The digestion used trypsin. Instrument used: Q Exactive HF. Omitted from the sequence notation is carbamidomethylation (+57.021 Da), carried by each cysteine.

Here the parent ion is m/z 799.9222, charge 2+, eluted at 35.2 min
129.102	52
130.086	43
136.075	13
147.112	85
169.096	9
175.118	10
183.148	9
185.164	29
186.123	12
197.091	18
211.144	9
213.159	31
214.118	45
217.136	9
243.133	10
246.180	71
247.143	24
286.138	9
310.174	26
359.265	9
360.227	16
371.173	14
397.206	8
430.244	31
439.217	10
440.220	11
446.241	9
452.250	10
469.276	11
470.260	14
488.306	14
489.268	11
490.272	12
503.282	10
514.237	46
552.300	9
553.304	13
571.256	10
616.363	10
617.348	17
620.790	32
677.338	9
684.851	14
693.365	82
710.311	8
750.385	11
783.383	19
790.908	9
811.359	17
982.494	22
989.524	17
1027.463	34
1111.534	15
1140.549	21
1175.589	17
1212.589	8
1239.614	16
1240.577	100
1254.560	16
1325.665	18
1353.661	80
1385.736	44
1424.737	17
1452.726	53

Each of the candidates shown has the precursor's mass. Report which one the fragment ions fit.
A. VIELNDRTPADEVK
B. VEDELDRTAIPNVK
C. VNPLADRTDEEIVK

C, namely VNPLADRTDEEIVK.

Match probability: 99%
Assigned peaks: b11 (1240.577); y1 (147.112); y12^2 (693.365); b12 (1353.661); y2 (246.180); b13 (1452.726); y1-H2O (129.102); b2 (214.118); y1-NH3 (130.086); b11^2 (620.790); internal IV (213.159); internal IV-CO (185.164); b9 (982.494); b2-NH3 (197.091); a12 (1325.665); y10 (1175.589); y5 (617.348); a13 (1424.737); y8 (989.524); b10 (1111.534); y4 (488.306); y12-NH3^2 (684.851); internal PLADR (553.304); a2 (186.123); y13^2 (750.385); internal EI (243.133); internal PL (211.144); y3 (359.265); b12^2 (677.338); internal PL-CO (183.148); precursor-H2O^2 (790.908); internal PLAD (397.206); a11 (1212.589)